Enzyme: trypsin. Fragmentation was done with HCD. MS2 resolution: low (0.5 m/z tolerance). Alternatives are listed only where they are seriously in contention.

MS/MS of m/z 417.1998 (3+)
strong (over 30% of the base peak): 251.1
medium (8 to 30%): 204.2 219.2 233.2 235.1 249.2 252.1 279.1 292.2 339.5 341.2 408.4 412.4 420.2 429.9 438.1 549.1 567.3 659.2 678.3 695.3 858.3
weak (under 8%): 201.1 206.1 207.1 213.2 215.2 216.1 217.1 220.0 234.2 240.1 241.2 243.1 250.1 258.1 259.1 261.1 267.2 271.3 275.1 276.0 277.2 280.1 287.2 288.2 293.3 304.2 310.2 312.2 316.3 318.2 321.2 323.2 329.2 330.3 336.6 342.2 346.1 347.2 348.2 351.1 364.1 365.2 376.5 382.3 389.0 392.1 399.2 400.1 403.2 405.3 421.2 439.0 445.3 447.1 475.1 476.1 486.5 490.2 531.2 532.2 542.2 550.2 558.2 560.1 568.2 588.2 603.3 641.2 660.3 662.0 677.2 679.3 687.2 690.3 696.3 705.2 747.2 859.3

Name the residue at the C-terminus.
Residue: lysine (K).

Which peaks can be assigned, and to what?
204.2 y_2 +GK, 341.2 y_3 +H, 438.1 y_4 +P, 567.3 y_5 +E, 695.3 y_6 +Q, 348.2 y_6^2+, 858.3 y_7 +Y, 429.9 y_7^2+, 279.1 b_2 +DY, 323.2 y_3-H2O, 420.2 y_4-H2O, 678.3 y_6-NH3, 251.1 a_2, 439.0 y_4 13C, 568.2 y_5 13C, 679.3 y_6-NH3 13C, 696.3 y_6 13C, 859.3 y_7 13C

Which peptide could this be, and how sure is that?
DYLYQEPHGK
Confidence: 99%

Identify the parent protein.
Spore coat protein G (cotG, P39801), residues 23 to 32.

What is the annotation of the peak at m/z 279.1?
m/z 279.1 represents b_2, namely the first 2 residues (DY), charge 1+.

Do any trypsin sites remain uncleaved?
No missed cleavages.